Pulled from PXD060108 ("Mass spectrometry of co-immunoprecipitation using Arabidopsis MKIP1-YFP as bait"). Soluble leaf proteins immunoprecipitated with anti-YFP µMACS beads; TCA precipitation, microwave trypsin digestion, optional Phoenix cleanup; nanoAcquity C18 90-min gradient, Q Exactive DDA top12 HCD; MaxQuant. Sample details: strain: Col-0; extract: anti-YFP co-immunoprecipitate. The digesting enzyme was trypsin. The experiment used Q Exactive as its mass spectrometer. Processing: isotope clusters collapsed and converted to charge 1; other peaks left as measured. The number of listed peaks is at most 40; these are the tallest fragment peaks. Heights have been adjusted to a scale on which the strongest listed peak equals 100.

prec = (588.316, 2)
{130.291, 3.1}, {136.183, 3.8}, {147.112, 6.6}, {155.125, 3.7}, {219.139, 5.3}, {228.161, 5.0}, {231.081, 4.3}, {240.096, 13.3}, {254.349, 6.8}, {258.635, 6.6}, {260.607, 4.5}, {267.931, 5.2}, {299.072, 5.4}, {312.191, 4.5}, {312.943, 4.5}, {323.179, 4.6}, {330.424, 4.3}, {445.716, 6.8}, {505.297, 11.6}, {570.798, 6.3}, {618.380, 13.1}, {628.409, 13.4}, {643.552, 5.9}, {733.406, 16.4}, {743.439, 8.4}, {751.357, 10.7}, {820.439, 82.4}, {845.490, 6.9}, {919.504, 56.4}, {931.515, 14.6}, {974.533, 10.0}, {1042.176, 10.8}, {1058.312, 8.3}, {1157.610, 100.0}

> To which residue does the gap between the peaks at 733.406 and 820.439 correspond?
With a residue mass of 87.032, serine (S) matches the gap of 87.033.

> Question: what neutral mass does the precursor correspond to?
Neutral mass: 1174.617 Da; formula: (m/z − 1.00728) × 2.

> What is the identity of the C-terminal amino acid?
K, lysine.

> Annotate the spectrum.
y1 = 147.11, y5 = 505.30, y6 = 618.38, y7 = 733.41, y8 = 820.44, y9 = 919.50, b2-NH3 = 240.10

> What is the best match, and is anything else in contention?
QQVSDLSASLK (confidence 99%)

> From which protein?
COP1-interactive protein 1 (CIP1, F4JZY1), residues 449 to 459 (shared; other genes: 4).